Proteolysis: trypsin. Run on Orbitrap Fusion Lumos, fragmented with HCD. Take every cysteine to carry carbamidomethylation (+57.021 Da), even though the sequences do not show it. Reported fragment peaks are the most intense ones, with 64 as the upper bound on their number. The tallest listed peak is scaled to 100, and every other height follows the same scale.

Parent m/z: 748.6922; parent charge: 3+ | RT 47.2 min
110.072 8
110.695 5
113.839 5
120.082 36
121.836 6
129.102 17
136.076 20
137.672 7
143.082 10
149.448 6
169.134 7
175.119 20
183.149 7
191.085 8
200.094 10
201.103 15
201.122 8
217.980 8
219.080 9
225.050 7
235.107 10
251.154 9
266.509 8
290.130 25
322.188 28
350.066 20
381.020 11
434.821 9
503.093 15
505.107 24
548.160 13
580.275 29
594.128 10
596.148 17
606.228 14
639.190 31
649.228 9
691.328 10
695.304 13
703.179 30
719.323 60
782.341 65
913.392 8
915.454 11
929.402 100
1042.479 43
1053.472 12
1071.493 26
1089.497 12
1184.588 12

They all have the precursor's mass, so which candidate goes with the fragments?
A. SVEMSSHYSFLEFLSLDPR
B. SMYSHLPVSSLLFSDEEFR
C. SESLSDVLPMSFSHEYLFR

Choice B, SMYSHLPVSSLLFSDEEFR.

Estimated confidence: 0.99
Fragment annotation: 175.119 = y(1), 322.188 = y(2), 580.275 = y(4), 695.304 = y(5), 782.341 = y(6), 929.402 = y(7), 1042.479 = y(8), 219.080 = b(2), 606.228 = b(5), 719.323 = b(6), 915.454 = b(8), 1089.497 = b(10), 1071.493 = b(10)-H2O, 1184.588 = b(11)-H2O, 191.085 = a(2), 691.328 = a(6), 201.122 = int SL, 235.107 = int FS, 110.072 = immonium H, 120.082 = immonium F, 136.076 = immonium Y